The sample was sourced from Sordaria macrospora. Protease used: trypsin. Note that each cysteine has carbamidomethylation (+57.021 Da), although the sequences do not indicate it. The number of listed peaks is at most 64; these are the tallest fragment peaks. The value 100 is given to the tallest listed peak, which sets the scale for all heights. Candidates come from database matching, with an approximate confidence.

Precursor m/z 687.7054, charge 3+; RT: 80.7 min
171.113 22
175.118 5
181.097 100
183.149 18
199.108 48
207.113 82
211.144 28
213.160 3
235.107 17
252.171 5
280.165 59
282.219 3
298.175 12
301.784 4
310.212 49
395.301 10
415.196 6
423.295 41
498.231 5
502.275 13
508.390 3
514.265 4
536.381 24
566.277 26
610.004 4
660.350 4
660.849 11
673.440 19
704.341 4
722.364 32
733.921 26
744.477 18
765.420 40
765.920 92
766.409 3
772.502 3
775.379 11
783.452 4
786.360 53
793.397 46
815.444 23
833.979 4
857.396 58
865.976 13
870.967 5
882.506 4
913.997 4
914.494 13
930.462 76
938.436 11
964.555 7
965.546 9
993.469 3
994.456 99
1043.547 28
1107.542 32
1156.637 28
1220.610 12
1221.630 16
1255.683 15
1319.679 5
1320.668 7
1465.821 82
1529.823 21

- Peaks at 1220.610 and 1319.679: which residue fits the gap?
  The residue mass of valine (V) is 99.068, which matches the gap of 99.069.

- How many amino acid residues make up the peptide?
  The peptide has 18 residues.

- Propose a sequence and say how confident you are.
  AYPTVPIVLLHAGYPFM[Oxidation]R
Match probability: 0.99
Competing matches: none

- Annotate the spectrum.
  175.118 (y1+); 207.113 (a2+); 235.107 (b2+); 280.165 (PTV-H2O internal); 298.175 (PTV internal); 310.212 (VPI internal); 415.196 (b4-H2O+); 423.295 (PIVL internal); 502.275 (y4-CH4SO+); 514.265 (b5-H2O+); 536.381 (PIVLL internal); 566.277 (y4+); 660.350 (y11++); 673.440 (PIVLLH internal); 722.364 (y6-CH4SO+); 765.420 (y13++); 786.360 (y6+); 793.397 (y7-CH4SO+); 857.396 (y7+); 913.997 (y16++); 930.462 (y8-CH4SO+); 994.456 (y8+); 1043.547 (y9-CH4SO+); 1107.542 (y9+); 1220.610 (y10+); 1319.679 (y11+); 1465.821 (y13-CH4SO+); 1529.823 (y13+)

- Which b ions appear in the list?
  b2.

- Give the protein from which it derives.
  Glutamine synthetase (SMACR_07837, A0A8S8ZSJ5), residues 296 to 313.